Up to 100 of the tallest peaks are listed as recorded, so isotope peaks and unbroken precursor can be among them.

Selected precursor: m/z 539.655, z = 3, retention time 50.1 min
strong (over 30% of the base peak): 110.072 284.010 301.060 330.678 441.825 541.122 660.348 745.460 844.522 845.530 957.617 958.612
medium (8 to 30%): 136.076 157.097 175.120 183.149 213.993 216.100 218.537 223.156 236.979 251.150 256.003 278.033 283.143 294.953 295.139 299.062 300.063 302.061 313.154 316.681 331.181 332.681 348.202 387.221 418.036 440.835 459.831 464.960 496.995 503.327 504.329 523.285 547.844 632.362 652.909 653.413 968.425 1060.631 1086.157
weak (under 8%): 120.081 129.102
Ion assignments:
mz,ion
175.12,y1
503.33,y4
632.36,y5
745.46,y6
844.52,y7
957.62,y8
547.84,y9++
652.91,y11++
313.15,b3
523.29,b5
660.35,b6
330.68,b6++
387.22,b7++
295.14,b3-H2O
157.10,a2
216.10,int SQ
223.16,int LH-CO
251.15,int LH
348.20,int PLH
110.07,imm. H
331.18,b6++ isotope
504.33,y4 isotope
653.41,y11++ isotope
845.53,y7 isotope
958.61,y8 isotope
Proposed peptides:
1) PSQPLHIVLESLKR, probability 99%
Modifications: none
Calculated monoisotopic mass: 1615.9410 Da
Share of listed intensity explained: 58%
Cleavages seen: 8 of 13
Protein: Dual specificity protein phosphatase 10 (DUSP10, Q9Y6W6)
Position in protein: 248-261
Protein's organism: Homo sapiens
Precursor neutral mass: 1615.943 Da
Order not shown by the fragments: P1-Q3, P4-L5, S11-K13

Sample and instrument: The sample originates from Homo sapiens. How were the ions fragmented? By HCD.